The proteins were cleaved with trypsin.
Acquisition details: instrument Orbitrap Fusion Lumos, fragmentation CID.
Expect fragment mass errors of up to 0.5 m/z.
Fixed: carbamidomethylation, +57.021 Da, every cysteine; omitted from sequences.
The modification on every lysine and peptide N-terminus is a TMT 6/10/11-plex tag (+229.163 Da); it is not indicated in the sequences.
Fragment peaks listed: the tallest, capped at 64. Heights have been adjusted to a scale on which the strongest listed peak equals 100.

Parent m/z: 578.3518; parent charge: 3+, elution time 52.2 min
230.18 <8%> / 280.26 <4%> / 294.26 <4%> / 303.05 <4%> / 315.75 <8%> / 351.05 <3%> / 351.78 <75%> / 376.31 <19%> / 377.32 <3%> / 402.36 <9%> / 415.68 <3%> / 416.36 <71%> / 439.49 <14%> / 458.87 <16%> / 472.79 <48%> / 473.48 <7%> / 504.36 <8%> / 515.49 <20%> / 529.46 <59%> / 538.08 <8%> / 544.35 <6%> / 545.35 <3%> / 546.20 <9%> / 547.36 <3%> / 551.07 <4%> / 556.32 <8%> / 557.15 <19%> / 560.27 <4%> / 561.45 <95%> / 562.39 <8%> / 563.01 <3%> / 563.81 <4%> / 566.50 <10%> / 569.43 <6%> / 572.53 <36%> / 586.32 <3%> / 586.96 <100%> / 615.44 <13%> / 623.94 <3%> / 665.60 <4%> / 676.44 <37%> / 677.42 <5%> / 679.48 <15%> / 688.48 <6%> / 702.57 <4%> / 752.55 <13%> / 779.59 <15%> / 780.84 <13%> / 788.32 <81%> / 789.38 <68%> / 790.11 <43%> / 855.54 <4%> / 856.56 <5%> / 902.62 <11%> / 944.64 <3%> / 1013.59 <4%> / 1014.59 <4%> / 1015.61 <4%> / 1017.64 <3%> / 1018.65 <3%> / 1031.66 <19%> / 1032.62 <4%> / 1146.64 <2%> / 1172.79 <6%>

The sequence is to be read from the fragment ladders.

From precursor m/z 578.3518 and charge 3+, the neutral mass comes to 1732.034 Da.

From a start of water plus a proton (19.018), the y ions read from the C-terminal end:
y1 376.31: +357.29 = K(+229.16)
y2 504.36: +128.05 = Q
y3 561.45: +57.09 = G
y4 676.44: +114.99 = D
y6 902.62: +226.18 = a gap (could be E + P, or L/I + L/I, in either order)
y7 1031.66: +129.04 = E
y8 1146.64: +114.98 = D
Final y -> MH+: 586.40 = K(+229.16) with the terminal +229.16

b series (read from the N-terminus; start 1.007, a proton):
b2 702.57: +701.56 = a gap (could be D + K(+229.16), after taking off the terminal +229.16, in either order)
b4 944.64: +242.07 = a gap (could be E + L/I, or N + Q, in either order)
b6 1172.79: +228.15 = a gap (could be D + L/I, or E + V, or M + P, or N + N, in either order)
What remains between the final b ion and the whole peptide (MH+, less water)? 542.24 = a gap, not read here

Joining the ladders at b 944.64 and y 902.62: 113.21 = L/I
Joining the ladders at b 944.64 and y 676.44: 112.97 = L/I

We match the spectrum to KDEILDGQK, calculated mass 1732.034 Da. These steps cannot tell L from I.

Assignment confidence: 99%
Matched peaks: {"b6++": 586.96, "y3+": 561.45, "b2++": 351.78, "b3++": 416.36, "b5++": 529.46, "b4++": 472.79, "y4+": 676.44, "precursor-H2O+++": 572.53, "y1+": 376.31, "y7+": 1031.66, "b8++": 679.48, "b7++": 615.44, "y6+": 902.62, "y3+ iso1": 562.39, "y2+": 504.36, "y3-NH3+": 544.35, "b6+": 1172.79, "y4+ iso1": 677.42, "y7-NH3+": 1014.59, "y7-H2O+": 1013.59, "b1++": 294.26, "y7+ iso1": 1032.62, "b2+": 702.57, "b4+": 944.64, "y1+ iso1": 377.32, "y3-NH3+ iso1": 545.35, "y8+": 1146.64}